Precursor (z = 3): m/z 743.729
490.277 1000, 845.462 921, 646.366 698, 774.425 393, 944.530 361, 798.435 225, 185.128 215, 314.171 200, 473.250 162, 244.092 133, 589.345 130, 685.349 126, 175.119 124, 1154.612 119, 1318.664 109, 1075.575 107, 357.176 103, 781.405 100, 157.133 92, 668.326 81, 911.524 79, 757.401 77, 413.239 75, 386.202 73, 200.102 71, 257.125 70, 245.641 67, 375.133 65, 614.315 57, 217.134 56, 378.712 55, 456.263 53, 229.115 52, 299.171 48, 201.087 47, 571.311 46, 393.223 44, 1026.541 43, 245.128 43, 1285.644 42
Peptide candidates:
#1 LAEVSANIIDQMVAQGVPFAR - 99%
Formula: C98H161N27O30S | Monoisotopic mass: 2228.1623 Da | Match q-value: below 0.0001 | Protein match: succinate dehydrogenase (sdhA, A0A150WD54) | Residues: 118-138 | Taxon: Bdellovibrio bacteriovorus | Neutral mass: 2228.165 Da
Assigned peaks:
a2	157.13
y1	175.12
b2	185.13
AQ internal	200.10
AE internal	201.09
PF-CO internal	217.13
DQ internal	244.09
PF internal	245.13
y4++	245.64
AQG internal	257.13
ANI internal	299.17
b3	314.17
IDQ internal	357.18
DQM internal	375.13
SANI internal	386.20
y3	393.22
b4	413.24
y4-NH3	473.25
y4	490.28
b6	571.31
y5	589.35
y6	646.37
b7-NH3	668.33
b7	685.35
y7-NH3	757.40
y7	774.43
b8-NH3	781.41
b8	798.44
y8	845.46
b9	911.52
y9	944.53
b10	1026.54
y10	1075.58
b11	1154.61
b12	1285.64
y12	1318.66

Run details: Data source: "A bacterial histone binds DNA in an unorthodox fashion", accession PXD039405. The sample: organism: Bdellovibrio bacteriovorus; material: cells; extract: whole cell extract; method: Q Exactive, HCD, 120 min gradient. Peptides were produced with trypsin as the protease. Fragmentation: HCD.